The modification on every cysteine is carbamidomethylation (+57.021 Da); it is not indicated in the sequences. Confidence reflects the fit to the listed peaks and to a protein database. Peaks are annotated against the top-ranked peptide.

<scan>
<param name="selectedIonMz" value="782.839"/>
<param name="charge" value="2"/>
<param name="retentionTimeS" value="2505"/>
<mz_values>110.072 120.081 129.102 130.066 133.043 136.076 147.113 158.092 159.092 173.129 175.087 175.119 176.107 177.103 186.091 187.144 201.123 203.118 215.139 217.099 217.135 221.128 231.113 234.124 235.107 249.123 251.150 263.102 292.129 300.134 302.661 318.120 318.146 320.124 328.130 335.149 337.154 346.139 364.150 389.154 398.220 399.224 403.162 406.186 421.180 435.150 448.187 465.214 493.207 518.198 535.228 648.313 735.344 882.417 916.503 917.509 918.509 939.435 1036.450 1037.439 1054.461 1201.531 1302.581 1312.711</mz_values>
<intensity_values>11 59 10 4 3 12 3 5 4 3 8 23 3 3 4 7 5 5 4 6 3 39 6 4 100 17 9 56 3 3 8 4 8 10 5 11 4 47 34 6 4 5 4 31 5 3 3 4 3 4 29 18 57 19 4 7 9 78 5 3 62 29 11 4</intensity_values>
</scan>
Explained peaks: 175.119 (y1 +R), 335.149 (y2 +C), 406.186 (y3 +A), 535.228 (y4 +E), 648.313 (y5 +I), 735.344 (y6 +S), 882.417 (y7 +F), 939.435 (y8 +G), 1054.461 (y9 +D), 1201.531 (y10 +F), 1302.581 (y11 +T), 263.102 (b2 +DF), 364.150 (b3 +T), 158.092 (y1-NH3), 318.120 (y2-NH3), 518.198 (y4-NH3), 1036.450 (y9-H2O), 1037.439 (y9-NH3), 346.139 (b3-H2O), 493.207 (b4-H2O), 235.107 (a2), 173.129 (int. SI-CO), 201.123 (int. SI), 221.128 (int. FT-CO), 231.113 (int. FT-H2O), 249.123 (int. FT), 292.129 (int. GFS), 320.124 (int. FDG), 120.081 (imm(F)), 133.043 (imm(C(cam)))
Leading candidate: DFTFDGFSIEACR
Estimated probability: 0.99
Modified residues: only the fixed ones
Elemental formula: C69H97N17O23S
Intensity explained: 81%
Bond coverage: 11 of 12
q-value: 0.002
Species: Echinococcus multilocularis
Neutral mass: 1563.663 Da
Cleavage: one end was not made by the enzyme
Stretches of unproven order: D1-F2

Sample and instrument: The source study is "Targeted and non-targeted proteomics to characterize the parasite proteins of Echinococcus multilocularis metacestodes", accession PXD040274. The sample is from Echinococcus multilocularis. Sample details: material: metacestode vesicle tissue; method: nanoLC C18, Q Exactive, data-dependent label-free. Digest: trypsin. The fragmentation method was HCD.